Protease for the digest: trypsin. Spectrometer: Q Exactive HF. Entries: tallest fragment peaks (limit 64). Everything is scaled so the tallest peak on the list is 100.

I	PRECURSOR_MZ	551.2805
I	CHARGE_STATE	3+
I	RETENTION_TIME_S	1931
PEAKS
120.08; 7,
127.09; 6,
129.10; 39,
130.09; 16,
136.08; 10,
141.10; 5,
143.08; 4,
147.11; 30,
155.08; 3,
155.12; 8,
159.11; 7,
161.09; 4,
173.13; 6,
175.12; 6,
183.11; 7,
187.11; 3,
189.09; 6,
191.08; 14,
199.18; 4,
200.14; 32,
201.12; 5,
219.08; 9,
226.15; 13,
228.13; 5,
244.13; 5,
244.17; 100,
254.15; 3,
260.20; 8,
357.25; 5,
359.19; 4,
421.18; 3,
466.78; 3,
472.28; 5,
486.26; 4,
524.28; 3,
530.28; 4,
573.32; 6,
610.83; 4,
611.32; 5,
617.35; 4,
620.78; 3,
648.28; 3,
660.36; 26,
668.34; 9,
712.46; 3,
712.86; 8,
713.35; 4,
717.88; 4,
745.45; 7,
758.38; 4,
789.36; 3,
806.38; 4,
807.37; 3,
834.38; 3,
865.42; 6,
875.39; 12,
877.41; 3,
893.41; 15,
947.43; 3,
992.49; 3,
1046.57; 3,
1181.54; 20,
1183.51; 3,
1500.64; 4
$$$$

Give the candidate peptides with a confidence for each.
NLYRDGSSVSTIDPK
How sure: 99%

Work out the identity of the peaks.
147.11: y1+; 244.17: y2+; 359.19: y3+; 472.28: y4+; 573.32: y5+; 660.36: y6+; 712.86: y13++; 228.13: b2+; 806.38: b7+; 893.41: b8+; 992.49: b9+; 129.10: y1-H2O+; 130.09: y1-NH3+; 226.15: y2-H2O+; 530.28: b4-NH3+; 789.36: b7-NH3+; 875.39: b8-H2O+; 200.14: a2+; 865.42: a8+; 159.11: SV-CO internal; 161.09: ST-CO internal; 187.11: SV internal; 189.09: ST internal; 136.08: immonium Y

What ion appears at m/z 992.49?
The peak at m/z 992.49 is assigned to b9+, which represents the first 9 residues (NLYRDGSSV), charge 1+.

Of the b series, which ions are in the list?
b2, b7, b8 and b9.

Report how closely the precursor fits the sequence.
The deviation from the calculated m/z of 551.2810 is -1.0 ppm.

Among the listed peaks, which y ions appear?
y1, y2, y3, y4, y5, y6 and y13.